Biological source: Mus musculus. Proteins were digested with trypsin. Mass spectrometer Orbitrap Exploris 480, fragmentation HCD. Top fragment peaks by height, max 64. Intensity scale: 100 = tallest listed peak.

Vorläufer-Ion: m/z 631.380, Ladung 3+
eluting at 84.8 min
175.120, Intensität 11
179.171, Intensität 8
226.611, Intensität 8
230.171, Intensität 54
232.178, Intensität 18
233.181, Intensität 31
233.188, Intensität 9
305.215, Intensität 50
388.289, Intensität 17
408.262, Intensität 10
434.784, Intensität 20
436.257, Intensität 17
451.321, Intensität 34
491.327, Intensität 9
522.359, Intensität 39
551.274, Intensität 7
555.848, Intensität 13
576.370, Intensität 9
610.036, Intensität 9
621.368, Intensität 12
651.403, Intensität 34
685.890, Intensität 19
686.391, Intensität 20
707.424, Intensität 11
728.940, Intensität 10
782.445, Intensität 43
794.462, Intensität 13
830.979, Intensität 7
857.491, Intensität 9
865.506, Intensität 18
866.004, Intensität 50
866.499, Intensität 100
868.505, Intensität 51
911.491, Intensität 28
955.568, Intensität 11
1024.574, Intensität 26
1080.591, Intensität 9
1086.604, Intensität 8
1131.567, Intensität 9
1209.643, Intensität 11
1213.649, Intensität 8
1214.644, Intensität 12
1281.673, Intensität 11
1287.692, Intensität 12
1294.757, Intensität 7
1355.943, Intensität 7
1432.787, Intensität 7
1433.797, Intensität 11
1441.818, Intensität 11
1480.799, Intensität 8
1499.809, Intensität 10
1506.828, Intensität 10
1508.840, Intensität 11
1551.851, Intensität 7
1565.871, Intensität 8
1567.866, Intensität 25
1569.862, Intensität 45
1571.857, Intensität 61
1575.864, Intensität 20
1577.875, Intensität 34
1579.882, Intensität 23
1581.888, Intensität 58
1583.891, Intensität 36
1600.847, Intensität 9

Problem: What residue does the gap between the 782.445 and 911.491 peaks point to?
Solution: Peak-to-peak difference 129.046; matches glutamate (E), residue mass 129.043.

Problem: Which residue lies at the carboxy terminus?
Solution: Lysine, K.

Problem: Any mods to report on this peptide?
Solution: Affirmative: a TMTpro tag on the N-terminus, a TMTpro tag on K2 and a TMTpro tag on K8.

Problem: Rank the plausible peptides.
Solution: (tmtpro)-MK(tmtpro)LEMEAK(tmtpro) - 0.99

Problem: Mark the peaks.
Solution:
- 305.215: whole tag
- 408.262: a(1)
- 434.784: b(2)++
- 436.257: b(1)
- 451.321: y(1)
- 491.327: b(3)++
- 522.359: y(2)
- 555.848: b(4)++
- 621.368: b(5)++
- 651.403: y(3)
- 685.890: b(6)++
- 686.391: b(6)++ isotope
- 728.940: y(7)++
- 782.445: y(4)
- 911.491: y(5)
- 1024.574: y(6)
- 1441.818: b(7)

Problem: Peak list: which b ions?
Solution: b1, b2, b3, b4, b5, b6 and b7.